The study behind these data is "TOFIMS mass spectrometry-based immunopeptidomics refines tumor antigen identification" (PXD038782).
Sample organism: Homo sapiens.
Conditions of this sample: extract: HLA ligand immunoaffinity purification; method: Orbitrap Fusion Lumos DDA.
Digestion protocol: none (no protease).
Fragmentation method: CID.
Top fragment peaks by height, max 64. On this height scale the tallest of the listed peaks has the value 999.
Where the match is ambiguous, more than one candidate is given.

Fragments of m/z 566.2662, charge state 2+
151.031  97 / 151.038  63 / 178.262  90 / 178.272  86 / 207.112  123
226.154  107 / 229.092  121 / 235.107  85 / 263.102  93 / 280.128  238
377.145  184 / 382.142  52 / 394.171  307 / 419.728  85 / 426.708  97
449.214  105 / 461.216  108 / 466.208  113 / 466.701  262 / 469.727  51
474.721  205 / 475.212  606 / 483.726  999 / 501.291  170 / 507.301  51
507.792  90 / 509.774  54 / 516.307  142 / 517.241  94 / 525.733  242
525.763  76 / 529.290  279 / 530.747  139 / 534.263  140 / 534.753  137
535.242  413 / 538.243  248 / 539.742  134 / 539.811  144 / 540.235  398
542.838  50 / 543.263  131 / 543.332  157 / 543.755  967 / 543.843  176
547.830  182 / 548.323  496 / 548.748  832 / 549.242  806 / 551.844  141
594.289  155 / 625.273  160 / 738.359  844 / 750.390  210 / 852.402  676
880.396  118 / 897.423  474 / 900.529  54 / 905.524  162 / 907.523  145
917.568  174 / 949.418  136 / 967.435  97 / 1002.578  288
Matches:
1. AYM(+15.99)RSLNNF (99%)
Mods: oxidation on M3; Elemental formula: C49H74N14O15S; Monoisotopic mass: 1130.5179 Da; Precursor error: -0.0 ppm; Matched intensity: 44%; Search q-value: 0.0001; From protein: Insulin-degrading enzyme (IDE, P14735); Location: 665-673; Organism: Homo sapiens; Precursor neutral mass: 1130.518 Da
Peak annotations:
280.128 → y2
394.171 → y3
594.289 → y5
750.390 → y6
897.423 → y7
449.214 → y7^2
530.747 → y8^2
235.107 → b2
382.142 → b3
538.243 → b4
625.273 → b5
738.359 → b6
852.402 → b7
426.708 → b7^2
483.726 → b8^2
263.102 → y2-NH3
377.145 → y3-NH3
880.396 → y7-NH3
949.418 → b8-NH3
474.721 → b8-H2O^2
475.212 → b8-NH3^2
207.112 → a2
534.263 → parent-CH4SO^2
229.092 → int NN